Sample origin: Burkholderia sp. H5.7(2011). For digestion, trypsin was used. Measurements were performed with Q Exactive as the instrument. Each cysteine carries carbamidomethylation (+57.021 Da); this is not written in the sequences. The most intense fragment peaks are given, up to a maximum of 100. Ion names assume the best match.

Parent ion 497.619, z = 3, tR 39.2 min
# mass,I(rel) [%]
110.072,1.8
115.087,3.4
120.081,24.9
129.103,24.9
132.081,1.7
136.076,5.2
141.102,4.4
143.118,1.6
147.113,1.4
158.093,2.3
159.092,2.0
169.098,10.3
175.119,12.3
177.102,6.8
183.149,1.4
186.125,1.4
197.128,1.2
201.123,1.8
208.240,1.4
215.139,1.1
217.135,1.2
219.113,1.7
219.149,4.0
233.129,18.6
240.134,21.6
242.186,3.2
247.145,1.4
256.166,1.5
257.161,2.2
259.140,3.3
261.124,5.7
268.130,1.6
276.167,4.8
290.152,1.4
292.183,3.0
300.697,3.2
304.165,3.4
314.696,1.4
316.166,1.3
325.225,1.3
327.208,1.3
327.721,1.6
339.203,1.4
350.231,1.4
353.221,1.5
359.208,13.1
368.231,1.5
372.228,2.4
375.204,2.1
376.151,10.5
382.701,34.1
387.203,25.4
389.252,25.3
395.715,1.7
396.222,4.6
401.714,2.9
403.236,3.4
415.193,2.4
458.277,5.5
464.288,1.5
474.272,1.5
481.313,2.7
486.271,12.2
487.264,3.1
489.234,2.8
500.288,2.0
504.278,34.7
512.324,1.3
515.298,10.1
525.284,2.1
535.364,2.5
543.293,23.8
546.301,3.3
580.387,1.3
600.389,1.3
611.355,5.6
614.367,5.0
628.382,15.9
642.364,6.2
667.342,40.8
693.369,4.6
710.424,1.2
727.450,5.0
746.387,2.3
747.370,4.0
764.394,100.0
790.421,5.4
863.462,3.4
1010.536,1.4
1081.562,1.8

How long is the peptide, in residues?
Residue count: 13.

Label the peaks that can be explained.
175.119  y1
276.167  y2
389.252  y3
504.278  y4
667.342  y5
764.394  y6
382.701  y6(2+)
863.462  y7
1010.536  y8
1081.562  y9
242.186  b2
481.313  b5
628.382  b6
314.696  b6(2+)
727.450  b7
158.093  y1-17
259.140  y2-17
372.228  y3-17
186.125  y3-18(2+)
486.271  y4-18
746.387  y6-18
747.370  y6-17
197.128  b4-17(2+)
464.288  b5-17
611.355  b6-17
710.424  b7-17
543.293  b10-17(2+)
600.389  a6
141.102  int(PA-28)
169.098  int(PA)
215.139  int(LT)
219.113  int(AF)
219.149  int(FV-28)
233.129  int(PY-28)
240.134  int(PAA)
247.145  int(FV)
261.124  int(PY)
290.152  int(AAF)
368.231  int(KPAA)
376.151  int(PYD)
387.203  int(PAAF)
489.234  int(PYDL)
120.081  immonium F
136.076  immonium Y

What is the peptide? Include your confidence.
IKPAAFVPYDLTR
Reliability: 98%

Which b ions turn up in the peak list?
b2, b5, b6 and b7.